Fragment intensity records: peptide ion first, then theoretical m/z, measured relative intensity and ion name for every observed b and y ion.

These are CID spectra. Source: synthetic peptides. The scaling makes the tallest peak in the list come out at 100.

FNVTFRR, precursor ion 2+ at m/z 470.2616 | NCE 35
175.119 48 y1
262.119 100 b2
290.172 9 y4^2+
331.220 9 y2
339.706 27 y5^2+
361.187 13 b3
383.206 4 b6^2+
396.727 32 y6^2+
462.235 73 b4
478.288 9 y3
579.336 34 y4
609.303 3 b5
678.405 15 y5
765.404 47 b6
792.448 3 y6

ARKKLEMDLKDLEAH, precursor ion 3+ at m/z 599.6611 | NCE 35
227.114 10 y2
228.146 2 b2
235.124 2 y4^2+
242.671 1 b4^2+
356.240 6 b3
356.685 2 y6^2+
363.735 3 b6^2+
413.227 16 y7^2+
429.255 8 b7^2+
469.241 12 y4
470.740 10 y8^2+
484.335 9 b4
486.768 25 b8^2+
536.261 16 y9^2+
543.310 25 b9^2+
584.267 33 y5
607.358 5 b10^2+
657.324 4 y11^2+
664.871 20 b11^2+
712.362 19 y6
721.413 12 b12^2+
726.462 17 b6
785.935 81 b13^2+
821.453 100 b14^2+
825.446 13 y7
857.503 5 b7
940.473 4 y8
972.530 24 b8
1071.514 1 y9
1085.614 6 b9

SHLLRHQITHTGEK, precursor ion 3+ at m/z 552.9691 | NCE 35
225.098 19 b2
226.137 2 b4^2+
333.177 1 y3
338.182 9 b3
372.717 3 b6^2+
434.225 3 y4
436.746 10 b7^2+
451.266 2 b4
457.241 2 y8^2+
493.288 9 b8^2+
525.770 6 y9^2+
543.812 6 b9^2+
571.283 2 y5
603.821 5 y10^2+
607.367 3 b5
612.341 3 b10^2+
660.363 37 y11^2+
662.865 2 b11^2+
672.331 8 y6
691.376 3 b12^2+
716.905 100 y12^2+
744.426 5 b6
755.897 23 b13^2+
785.415 6 y7
913.474 1 y8

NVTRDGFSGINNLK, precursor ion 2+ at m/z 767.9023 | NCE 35
260.197 10 y2
315.166 1 b3
373.214 2 y7^2+
374.240 16 y3
395.696 4 b7^2+
439.212 4 b8^2+
467.723 4 b9^2+
471.267 36 b4
475.259 2 y9^2+
488.283 38 y4
524.265 11 b10^2+
532.772 4 y10^2+
581.286 20 b11^2+
586.294 89 b5
601.367 12 y5
610.823 11 y11^2+
638.307 41 b12^2+
643.316 17 b6
658.388 27 y6
661.347 33 y12^2+
694.849 73 b13^2+
710.881 14 y13^2+
745.420 67 y7
790.384 46 b7
877.416 37 b8
892.489 6 y8
934.438 33 b9
949.510 80 y9
1047.522 100 b10
1064.537 28 y10
1161.565 54 b11
1220.638 4 y11
1275.608 48 b12
1321.686 10 y12
1388.692 56 b13

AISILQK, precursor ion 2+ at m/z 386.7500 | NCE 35
147.113 2 y1
185.128 26 b2
272.160 2 b3
275.171 1 y2
351.231 2 y6^2+
498.329 1 b5
501.340 3 y4
588.372 100 y5
626.387 2 b6

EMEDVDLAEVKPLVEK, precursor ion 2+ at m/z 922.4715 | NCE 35
276.155 3 y2
375.224 13 y3
390.133 16 b3
488.308 4 y4
505.160 57 b4
506.806 2 y9^2+
563.348 18 y10^2+
585.361 81 y5
604.228 50 b5
620.861 8 y11^2+
630.295 1 b11^2+
670.395 28 y12^2+
678.821 2 b12^2+
713.456 73 y6
719.255 35 b6
727.909 8 y13^2+
784.897 2 b14^2+
792.430 7 y14^2+
812.524 68 y7
832.339 54 b7
849.419 3 b15^2+
857.950 20 y15^2+
903.376 63 b8
941.567 63 y8
1012.604 100 y9
1032.419 23 b9
1125.688 47 y10
1131.487 23 b10
1240.715 67 y11
1339.783 13 y12
1454.810 21 y13
1469.719 2 b13
1568.788 3 b14
1697.830 9 b15

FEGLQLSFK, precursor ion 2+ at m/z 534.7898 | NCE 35
277.118 28 b2
294.181 3 y2
334.140 12 b3
381.213 10 y3
447.224 8 b4
461.256 1 y8^2+
494.297 9 y4
575.282 2 b5
622.356 18 y5
688.366 3 b6
735.440 4 y6
775.398 2 b7
792.461 100 y7
921.504 5 y8
922.467 4 b8

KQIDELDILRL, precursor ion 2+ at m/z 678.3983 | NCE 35
257.161 3 b2
288.203 7 y2
364.203 1 b6^2+
370.245 9 b3
401.287 12 y3
436.266 1 y7^2+
478.258 3 b8^2+
485.272 29 b4
493.779 3 y8^2+
514.371 68 y4
534.800 7 b9^2+
612.851 100 b10^2+
614.314 19 b5
629.398 21 y5
727.398 9 b6
742.482 25 y6
842.425 38 b7
871.525 44 y7
955.509 3 b8
986.552 41 y8
1068.594 3 b9
1099.636 49 y9
1227.694 32 y10

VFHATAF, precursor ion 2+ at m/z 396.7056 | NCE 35
166.086 71 y1
237.123 16 y2
247.144 2 b2
278.648 1 b5^2+
314.166 3 b6^2+
338.171 4 y3
384.203 5 b3
409.208 2 y4
455.240 4 b4
546.267 3 y5
556.288 17 b5
627.325 100 b6
693.336 3 y6

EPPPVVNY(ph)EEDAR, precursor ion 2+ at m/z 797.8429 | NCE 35
246.156 3 y2
361.183 2 y3
490.226 3 y4
619.345 7 b6
684.795 100 y11^2+
733.388 8 b7
862.298 13 y6
976.341 47 y7
1075.409 48 y8
1174.478 1 y9
1234.503 2 b10
1271.530 4 y10
1349.530 4 b11
1368.583 3 y11

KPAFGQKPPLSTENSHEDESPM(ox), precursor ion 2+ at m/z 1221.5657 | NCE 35
501.282 2 b5
629.341 9 b6
723.250 2 y6
757.436 34 b7
854.488 2 b8
860.309 7 y7
924.966 9 b17^2+
947.341 3 y8
951.541 1 b9
982.479 43 b18^2+
1047.000 31 b19^2+
1061.384 5 y9
1064.625 9 b10
1073.473 12 y19^2+
1090.516 41 b20^2+
1108.992 30 y20^2+
1139.043 8 b21^2+
1151.657 6 b11
1157.518 100 y21^2+
1190.427 45 y10
1252.705 2 b12
1291.474 3 y11
1378.506 8 y12
1381.747 6 b13
1495.790 4 b14
1582.822 4 b15
1685.696 36 y15
1719.881 5 b16
1813.791 3 y16
1848.924 2 b17
1963.951 4 b18
1998.871 1 y18

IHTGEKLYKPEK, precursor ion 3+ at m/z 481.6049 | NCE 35
251.150 30 b2
352.198 3 b3
373.208 4 y3
389.229 11 y6^2+
390.224 4 b7^2+
453.276 9 y7^2+
501.303 3 y4
538.262 4 b5
546.308 10 y9^2+
596.832 100 y10^2+
648.851 13 b11^2+
664.366 7 y5
665.362 16 y11^2+
666.357 6 b6
777.451 4 y6

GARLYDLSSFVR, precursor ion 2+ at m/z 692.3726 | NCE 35
285.167 5 b3
421.256 2 y3
508.288 3 y4
561.314 3 b5
595.320 8 y5
628.343 2 y10^2+
663.862 4 y11^2+
676.341 96 b6
708.404 100 y6
789.425 4 b7
823.431 15 y7
876.457 3 b8
963.489 5 b9
986.494 16 y8
1099.578 15 y9
1110.558 10 b10
1209.626 10 b11